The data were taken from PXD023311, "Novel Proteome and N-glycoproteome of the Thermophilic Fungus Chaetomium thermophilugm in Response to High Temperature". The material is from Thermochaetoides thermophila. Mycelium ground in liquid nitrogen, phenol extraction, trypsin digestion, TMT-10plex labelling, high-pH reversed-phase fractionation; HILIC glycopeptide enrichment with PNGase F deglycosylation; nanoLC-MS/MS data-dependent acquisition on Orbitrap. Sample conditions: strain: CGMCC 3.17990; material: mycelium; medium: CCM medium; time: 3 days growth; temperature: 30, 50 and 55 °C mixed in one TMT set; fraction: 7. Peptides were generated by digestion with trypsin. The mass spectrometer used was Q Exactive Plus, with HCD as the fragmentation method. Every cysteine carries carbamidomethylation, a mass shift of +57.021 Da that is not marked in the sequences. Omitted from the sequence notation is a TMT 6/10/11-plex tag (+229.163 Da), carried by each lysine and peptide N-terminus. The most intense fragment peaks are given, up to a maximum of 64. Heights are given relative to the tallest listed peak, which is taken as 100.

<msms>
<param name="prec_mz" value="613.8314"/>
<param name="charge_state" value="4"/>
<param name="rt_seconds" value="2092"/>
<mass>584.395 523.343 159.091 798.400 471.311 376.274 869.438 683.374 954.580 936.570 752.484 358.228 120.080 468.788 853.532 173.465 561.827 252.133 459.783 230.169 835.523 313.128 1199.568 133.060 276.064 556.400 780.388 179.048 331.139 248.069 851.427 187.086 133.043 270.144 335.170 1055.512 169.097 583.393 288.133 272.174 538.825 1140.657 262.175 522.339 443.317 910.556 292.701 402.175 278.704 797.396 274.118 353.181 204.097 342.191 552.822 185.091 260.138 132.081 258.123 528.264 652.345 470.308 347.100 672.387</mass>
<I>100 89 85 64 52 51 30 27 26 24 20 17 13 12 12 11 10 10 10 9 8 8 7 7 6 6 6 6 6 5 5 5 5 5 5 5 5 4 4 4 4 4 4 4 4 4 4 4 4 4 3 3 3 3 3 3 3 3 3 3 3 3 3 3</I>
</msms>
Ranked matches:
#1 QLIPATTWLGSWAN[Deamidated]CFK (firm)
PTMs: deamidation on N14; Calculated mass: 2451.3026 Da; Error: -2.5 ppm; Matched intensity: 86%; Backbone bonds with an ion: 14 of 16; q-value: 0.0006; Protein match: Putative transporter protein (CTHT_0019260, G0S312)
Labelled peaks:
m/z 120.080: F immonium
m/z 133.043: C(cam) immonium
m/z 159.091: W immonium
m/z 169.097: int(PA)
m/z 230.169: intact tag
m/z 248.069: int(N[Deamidated]C-CO)
m/z 252.133: int(PAT-H2O)
m/z 258.123: int(WA)
m/z 260.138: int(TW-CO)
m/z 262.175: y2++
m/z 270.144: int(PAT)
m/z 274.118: int(SW)
m/z 276.064: int(N[Deamidated]C)
m/z 288.133: int(TW)
m/z 313.128: int(GSW-H2O)
m/z 331.139: int(GSW)
m/z 342.191: y3++
m/z 347.100: int(AN[Deamidated]C)
m/z 358.228: b1
m/z 376.274: y1
m/z 402.175: int(GSWA)
m/z 443.317: a2
m/z 471.311: b2
m/z 523.343: y2
m/z 528.264: y6++
m/z 556.400: a3
m/z 584.395: b3
m/z 683.374: y3
m/z 752.484: b5
m/z 780.388: y4-H2O
m/z 798.400: y4
m/z 835.523: b6-H2O
m/z 853.532: b6
m/z 869.438: y5
m/z 936.570: b7-H2O
m/z 954.580: b7
m/z 1055.512: y6
m/z 1140.657: b8
m/z 1199.568: y8